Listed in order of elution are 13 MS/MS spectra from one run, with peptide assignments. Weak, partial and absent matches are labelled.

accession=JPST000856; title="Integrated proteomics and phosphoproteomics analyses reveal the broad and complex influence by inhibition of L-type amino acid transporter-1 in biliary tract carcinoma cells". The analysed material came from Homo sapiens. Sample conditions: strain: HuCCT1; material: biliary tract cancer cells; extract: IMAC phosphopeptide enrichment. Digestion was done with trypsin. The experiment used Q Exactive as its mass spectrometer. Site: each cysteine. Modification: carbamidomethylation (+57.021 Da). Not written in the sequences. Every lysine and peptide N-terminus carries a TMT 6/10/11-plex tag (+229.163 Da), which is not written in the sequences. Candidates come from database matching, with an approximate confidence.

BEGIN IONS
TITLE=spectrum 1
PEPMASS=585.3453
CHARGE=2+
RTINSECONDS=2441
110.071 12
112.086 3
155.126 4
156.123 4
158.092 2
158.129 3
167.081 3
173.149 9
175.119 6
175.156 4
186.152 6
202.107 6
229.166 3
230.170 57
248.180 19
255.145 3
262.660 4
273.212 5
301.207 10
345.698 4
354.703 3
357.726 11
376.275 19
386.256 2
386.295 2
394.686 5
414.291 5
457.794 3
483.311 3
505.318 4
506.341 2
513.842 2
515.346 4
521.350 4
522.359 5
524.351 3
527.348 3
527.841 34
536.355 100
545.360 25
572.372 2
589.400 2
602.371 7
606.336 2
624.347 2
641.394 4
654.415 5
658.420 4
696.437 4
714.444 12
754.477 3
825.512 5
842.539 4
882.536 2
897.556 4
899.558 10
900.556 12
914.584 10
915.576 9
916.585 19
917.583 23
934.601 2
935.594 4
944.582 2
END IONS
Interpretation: not identified
Measured neutral mass: 1168.676 Da

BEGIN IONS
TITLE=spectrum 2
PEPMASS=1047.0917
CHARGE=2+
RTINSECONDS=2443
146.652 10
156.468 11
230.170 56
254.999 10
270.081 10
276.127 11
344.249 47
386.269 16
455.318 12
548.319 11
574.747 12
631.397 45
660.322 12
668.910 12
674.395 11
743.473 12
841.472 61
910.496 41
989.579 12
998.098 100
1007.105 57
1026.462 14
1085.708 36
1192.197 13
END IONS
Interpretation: RPATADS[Phospho]PKPSAK
P(correct): 0.90
Could also be: none in contention
Precursor error: +1.8 ppm
Protein match: Protein ENL (MLLT1, Q03111)
Residues: 286-298
Protein's organism: Homo sapiens
Measured neutral mass: 2092.169 Da
Assigned peaks:
y4 631.397
y6 1085.708
b1 386.269
b6 841.472
b7-H3PO4 910.496
prec-H3PO4++ 998.098
PK internal 455.318
intact tag 230.170

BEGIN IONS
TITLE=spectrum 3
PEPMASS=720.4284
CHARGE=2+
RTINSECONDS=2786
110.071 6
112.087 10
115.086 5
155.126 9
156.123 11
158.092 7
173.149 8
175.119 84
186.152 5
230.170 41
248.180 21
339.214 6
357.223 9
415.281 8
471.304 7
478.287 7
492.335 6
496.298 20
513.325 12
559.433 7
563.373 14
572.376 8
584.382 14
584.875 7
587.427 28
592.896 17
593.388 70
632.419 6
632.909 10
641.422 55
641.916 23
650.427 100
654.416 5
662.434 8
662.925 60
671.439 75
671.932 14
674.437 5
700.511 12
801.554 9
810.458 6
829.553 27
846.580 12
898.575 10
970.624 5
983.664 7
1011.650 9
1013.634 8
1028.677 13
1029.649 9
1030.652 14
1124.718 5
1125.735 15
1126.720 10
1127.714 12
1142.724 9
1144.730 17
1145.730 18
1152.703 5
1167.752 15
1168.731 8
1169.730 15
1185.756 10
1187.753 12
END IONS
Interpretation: KLERIS[Phospho]R
P(correct): 0.60
Could also be: none in contention
Measured neutral mass: 1438.842 Da
Assigned peaks:
y1 175.119
b1 587.427
b2 700.511
b3 829.553
y1-NH3 158.092
y3-H3PO4 357.223
y4-H3PO4 513.325
b6-H3PO4 1167.752
b6-H3PO4++ 584.382
a1 559.433
a3 801.554
prec-H3PO4++ 671.439
immonium R-NH3 112.087
intact tag 230.170

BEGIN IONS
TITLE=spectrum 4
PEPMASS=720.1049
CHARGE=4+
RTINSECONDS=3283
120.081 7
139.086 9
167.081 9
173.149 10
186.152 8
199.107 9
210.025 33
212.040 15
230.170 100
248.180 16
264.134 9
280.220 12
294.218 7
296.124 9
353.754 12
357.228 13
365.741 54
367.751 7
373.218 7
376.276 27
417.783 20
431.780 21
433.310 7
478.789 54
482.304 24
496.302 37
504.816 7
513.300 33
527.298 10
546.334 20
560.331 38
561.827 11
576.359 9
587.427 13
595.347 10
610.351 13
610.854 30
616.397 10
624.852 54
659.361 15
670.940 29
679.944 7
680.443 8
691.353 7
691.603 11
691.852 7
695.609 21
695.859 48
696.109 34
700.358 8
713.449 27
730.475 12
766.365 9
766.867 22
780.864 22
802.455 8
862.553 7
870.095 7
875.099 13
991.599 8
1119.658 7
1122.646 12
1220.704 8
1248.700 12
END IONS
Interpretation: not identified
Measured neutral mass: 2876.390 Da

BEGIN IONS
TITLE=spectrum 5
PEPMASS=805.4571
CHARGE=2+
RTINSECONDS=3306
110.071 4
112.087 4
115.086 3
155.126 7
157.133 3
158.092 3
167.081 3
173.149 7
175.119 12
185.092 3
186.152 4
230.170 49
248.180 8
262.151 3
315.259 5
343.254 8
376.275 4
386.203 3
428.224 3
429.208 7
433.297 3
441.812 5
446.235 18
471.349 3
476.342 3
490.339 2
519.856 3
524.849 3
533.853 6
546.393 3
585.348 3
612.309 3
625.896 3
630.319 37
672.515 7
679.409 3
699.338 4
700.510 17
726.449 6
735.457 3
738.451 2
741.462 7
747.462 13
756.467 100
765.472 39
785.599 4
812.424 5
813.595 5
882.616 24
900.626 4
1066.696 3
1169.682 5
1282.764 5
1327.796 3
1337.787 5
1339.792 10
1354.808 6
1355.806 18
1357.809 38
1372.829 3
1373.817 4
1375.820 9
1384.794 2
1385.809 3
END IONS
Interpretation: LKLS[Phospho]PSPSSR
P(correct): 0.99
Could also be: none in contention
Precursor error: -0.6 ppm
Measured neutral mass: 1608.900 Da
Assigned peaks:
y1 175.119
y2 262.151
y4 446.235
y6 630.319
b1 343.254
b2 700.510
b3 813.595
y1-NH3 158.092
y4-H2O 428.224
y4-NH3 429.208
y6-H2O 612.309
y7-H3PO4 699.338
y8-H3PO4 812.424
y9-H3PO4 1169.682
y9-H3PO4++ 585.348
b4-H3PO4 882.616
b5-H3PO4++ 490.339
b6-H3PO4 1066.696
b6-H3PO4++ 533.853
b8-H3PO4++ 625.896
a1 315.259
a2 672.515
a3 785.599
prec-H3PO4++ 756.467
PS-H2O internal 167.081
PS internal 185.092
KL internal 471.349
immonium R-NH3 112.087
intact tag 230.170

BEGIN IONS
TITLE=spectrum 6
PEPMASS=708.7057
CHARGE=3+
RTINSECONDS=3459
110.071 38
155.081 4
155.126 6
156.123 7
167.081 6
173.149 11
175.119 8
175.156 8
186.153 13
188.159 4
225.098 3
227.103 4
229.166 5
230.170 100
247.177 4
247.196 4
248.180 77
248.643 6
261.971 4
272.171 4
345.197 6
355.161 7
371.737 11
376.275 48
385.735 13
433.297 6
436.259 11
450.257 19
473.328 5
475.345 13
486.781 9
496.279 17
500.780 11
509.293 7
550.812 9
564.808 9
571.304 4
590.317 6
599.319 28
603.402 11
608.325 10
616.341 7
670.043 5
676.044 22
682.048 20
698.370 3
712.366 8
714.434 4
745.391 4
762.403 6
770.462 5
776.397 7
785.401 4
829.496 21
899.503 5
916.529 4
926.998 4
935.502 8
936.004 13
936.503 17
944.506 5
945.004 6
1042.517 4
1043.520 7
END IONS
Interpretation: not identified
Measured neutral mass: 2123.095 Da

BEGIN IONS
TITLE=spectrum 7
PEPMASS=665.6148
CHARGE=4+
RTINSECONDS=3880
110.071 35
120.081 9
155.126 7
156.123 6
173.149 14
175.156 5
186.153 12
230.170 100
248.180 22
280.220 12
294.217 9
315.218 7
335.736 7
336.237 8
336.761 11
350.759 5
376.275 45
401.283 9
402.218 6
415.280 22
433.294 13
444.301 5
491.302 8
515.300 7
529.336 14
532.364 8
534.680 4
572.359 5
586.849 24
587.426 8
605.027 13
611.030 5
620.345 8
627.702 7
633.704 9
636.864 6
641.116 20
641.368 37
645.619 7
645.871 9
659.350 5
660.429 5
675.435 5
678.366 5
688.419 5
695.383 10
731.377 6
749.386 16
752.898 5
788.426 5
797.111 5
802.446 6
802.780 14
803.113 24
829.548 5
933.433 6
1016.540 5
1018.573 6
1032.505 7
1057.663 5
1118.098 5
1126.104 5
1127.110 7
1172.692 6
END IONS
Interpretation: unidentified
Measured neutral mass: 2658.430 Da

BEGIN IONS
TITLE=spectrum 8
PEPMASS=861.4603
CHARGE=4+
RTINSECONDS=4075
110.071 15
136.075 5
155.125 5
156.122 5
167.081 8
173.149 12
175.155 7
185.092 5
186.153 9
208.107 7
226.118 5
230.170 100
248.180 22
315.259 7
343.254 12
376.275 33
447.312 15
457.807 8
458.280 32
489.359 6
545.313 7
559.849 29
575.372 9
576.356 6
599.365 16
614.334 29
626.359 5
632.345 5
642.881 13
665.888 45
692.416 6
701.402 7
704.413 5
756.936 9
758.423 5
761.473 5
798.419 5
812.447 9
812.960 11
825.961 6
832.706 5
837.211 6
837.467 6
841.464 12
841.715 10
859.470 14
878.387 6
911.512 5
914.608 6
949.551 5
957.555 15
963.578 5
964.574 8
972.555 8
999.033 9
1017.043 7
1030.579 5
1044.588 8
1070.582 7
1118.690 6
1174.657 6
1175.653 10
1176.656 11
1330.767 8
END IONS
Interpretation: VKVEPADSVESS[Phospho]PPSITHSPQNELK
P(correct): 0.50
Could also be: VKVEPADSVESSPPS[Phospho]ITHSPQNELK (0.10); VKVEPADSVESSPPSIT[Phospho]HSPQNELK (0.10); VKVEPADSVES[Phospho]SPPSITHSPQNELK (0.10)
These differ only in where the modification sits.
Protein match: Zinc finger protein 800 (ZNF800, Q2TB10)
Residues: 408-432
Protein's organism: Homo sapiens
Measured neutral mass: 3441.812 Da
Assigned peaks (first sequence):
y1 376.275
y2 489.359
y6 957.555
y7 1044.588
b4 914.608
b4++ 457.807
b7++ 599.365
b8++ 642.881
b9++ 692.416
b10++ 756.936
immonium H 110.071
intact tag 230.170

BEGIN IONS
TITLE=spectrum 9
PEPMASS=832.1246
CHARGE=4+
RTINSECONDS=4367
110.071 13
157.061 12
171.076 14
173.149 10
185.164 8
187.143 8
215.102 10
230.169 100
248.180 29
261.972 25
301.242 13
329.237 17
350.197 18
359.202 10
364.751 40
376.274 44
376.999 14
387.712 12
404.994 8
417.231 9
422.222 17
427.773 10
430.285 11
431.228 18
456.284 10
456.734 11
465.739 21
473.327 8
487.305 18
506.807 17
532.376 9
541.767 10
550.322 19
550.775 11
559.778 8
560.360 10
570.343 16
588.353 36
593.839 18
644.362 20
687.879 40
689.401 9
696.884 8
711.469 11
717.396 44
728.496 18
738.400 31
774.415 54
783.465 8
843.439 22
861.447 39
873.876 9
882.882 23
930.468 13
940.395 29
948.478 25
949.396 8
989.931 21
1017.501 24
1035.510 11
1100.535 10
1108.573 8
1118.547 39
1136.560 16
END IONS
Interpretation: none found
Measured neutral mass: 3324.469 Da

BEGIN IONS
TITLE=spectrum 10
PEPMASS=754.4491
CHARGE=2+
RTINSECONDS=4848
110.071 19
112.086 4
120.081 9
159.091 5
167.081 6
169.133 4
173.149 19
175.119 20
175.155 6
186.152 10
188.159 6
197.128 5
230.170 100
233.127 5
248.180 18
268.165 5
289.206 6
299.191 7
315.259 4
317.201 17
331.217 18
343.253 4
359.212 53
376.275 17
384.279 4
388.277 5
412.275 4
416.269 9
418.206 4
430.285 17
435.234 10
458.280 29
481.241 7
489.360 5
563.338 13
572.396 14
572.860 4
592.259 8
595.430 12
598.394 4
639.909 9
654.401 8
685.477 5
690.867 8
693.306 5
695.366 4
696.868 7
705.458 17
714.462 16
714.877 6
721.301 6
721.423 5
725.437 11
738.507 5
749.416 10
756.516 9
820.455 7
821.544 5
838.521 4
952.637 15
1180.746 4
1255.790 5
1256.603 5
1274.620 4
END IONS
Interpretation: unidentified
Measured neutral mass: 1506.884 Da

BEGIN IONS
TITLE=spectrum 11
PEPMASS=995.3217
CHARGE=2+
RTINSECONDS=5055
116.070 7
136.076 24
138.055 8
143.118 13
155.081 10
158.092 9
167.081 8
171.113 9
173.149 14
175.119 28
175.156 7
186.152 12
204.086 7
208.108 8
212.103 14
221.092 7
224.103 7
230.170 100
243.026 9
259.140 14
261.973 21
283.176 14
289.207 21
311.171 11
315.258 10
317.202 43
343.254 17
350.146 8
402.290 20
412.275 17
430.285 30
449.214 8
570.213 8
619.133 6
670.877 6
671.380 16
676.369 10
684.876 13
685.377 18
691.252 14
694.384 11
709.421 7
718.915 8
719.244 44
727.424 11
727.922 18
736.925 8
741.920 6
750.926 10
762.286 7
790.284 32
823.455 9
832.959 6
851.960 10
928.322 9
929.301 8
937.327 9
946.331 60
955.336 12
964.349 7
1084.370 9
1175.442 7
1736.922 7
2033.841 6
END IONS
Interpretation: none found
Measured neutral mass: 1988.629 Da

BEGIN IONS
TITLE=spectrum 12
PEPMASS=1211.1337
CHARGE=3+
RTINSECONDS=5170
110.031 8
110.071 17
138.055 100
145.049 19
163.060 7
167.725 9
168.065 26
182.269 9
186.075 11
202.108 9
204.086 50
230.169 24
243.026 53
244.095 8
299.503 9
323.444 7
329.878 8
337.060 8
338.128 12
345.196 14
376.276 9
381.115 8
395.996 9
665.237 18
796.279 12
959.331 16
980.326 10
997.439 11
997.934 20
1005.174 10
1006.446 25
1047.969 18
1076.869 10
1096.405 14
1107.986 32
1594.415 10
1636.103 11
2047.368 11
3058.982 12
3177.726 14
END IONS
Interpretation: unassigned
Measured neutral mass: 3630.379 Da

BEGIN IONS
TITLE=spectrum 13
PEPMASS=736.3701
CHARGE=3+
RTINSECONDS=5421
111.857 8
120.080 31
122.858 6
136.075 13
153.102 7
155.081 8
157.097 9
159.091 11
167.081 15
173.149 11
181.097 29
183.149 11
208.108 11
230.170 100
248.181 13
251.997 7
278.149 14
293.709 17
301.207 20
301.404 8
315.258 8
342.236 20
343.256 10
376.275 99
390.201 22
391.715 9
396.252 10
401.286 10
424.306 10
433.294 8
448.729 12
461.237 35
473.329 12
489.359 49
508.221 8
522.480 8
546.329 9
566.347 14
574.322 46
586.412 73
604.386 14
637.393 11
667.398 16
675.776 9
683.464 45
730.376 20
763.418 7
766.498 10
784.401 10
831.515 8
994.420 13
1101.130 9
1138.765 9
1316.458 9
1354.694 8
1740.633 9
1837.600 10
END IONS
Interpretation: CALSS[Phospho]PSLAFT[Phospho]PPIK
P(correct): 0.55
Could also be: CALSS[Phospho]PS[Phospho]LAFTPPIK (0.30); CALS[Phospho]SPSLAFT[Phospho]PPIK (0.05)
These differ only in where the modification sits.
Protein match: Nucleoporin NUP35 (NUP35, Q8NFH5)
Residues: 255-269
Protein's organism: Homo sapiens
Measured neutral mass: 2206.088 Da
Assigned peaks (first sequence):
y1 376.275
y2 489.359
y3 586.412
y3++ 293.709
y4 683.464
y4++ 342.236
b1 390.201
b2 461.237
b3 574.322
y5-H3PO4 766.498
b7-H2O 994.420
a3 546.329
immonium F 120.080
intact tag 230.170